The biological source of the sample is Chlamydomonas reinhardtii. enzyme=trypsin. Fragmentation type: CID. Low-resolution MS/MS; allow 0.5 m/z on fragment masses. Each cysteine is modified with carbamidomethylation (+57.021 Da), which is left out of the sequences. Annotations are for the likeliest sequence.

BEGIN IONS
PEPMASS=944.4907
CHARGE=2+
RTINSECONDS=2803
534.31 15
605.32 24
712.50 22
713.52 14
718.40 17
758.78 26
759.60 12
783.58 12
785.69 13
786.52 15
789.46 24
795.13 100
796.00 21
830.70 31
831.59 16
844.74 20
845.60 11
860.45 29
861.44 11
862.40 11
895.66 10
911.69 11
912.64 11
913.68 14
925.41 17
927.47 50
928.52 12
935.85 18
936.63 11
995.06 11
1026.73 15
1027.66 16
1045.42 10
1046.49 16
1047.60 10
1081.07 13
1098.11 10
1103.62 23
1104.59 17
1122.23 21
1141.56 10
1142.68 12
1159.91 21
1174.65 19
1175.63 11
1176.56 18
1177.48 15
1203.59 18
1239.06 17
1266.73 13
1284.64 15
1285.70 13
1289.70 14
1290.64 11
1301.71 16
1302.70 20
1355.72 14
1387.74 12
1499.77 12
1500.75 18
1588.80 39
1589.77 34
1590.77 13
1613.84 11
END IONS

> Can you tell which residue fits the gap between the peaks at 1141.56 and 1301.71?
The spacing of 160.15 matches cysteine (C) with carbamidomethylation, whose residue mass is 160.03.

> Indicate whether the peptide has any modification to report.
No, there is none to report.

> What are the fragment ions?
y(6) 712.50
y(7) 783.58
y(8) 911.69
y(9) 1026.73
y(10) 1141.56
y(11) 1301.71
b(11) 1176.56
b(14) 1499.77
y(11)-NH3 1284.64
y(14)-NH3 1613.84
b(11) isotope 1177.48
y(11)-NH3 isotope 1285.70

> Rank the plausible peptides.
VTGDTLCDDKAPIILEK
Est. probability: 99%